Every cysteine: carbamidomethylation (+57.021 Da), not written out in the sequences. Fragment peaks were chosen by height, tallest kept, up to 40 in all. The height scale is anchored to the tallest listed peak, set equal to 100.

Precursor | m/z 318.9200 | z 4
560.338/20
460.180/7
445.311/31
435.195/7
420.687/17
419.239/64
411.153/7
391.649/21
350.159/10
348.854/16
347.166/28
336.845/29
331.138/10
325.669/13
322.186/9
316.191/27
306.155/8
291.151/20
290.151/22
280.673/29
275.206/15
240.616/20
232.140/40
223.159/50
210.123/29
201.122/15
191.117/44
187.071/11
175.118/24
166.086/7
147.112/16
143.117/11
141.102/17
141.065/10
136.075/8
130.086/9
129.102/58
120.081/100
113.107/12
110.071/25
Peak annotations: 120.08 = imm F, 129.10 = y1-H2O, 223.16 = y4^2+, 445.31 = y4, 280.67 = y5^2+, 316.19 = y6^2+, 110.07 = imm H, 560.34 = y5, 147.11 = y1, 348.85 = y9^3+, 201.12 = a2, 275.21 = y2, 130.09 = y1-NH3
Best candidate: DLHEFADGLKK [99%]
Theoretical neutral mass: 1271.6510 Da; Intensity explained: 45%; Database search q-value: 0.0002; Observed mass: 1271.651 Da

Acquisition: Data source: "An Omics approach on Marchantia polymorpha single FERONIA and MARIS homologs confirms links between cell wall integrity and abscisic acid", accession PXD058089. Organism(s): Marchantia polymorpha. Experimental condition: run type: fraction series; material: thallus with rhizoids; pooled conditions: Tak-1, Tak-2, Mpfer-1, Mpmri-1; extract: strong cation exchange fractionation; fraction: SCX fraction 8. Proteolysis: trypsin. How were the spectra acquired? On Q Exactive Plus, using HCD.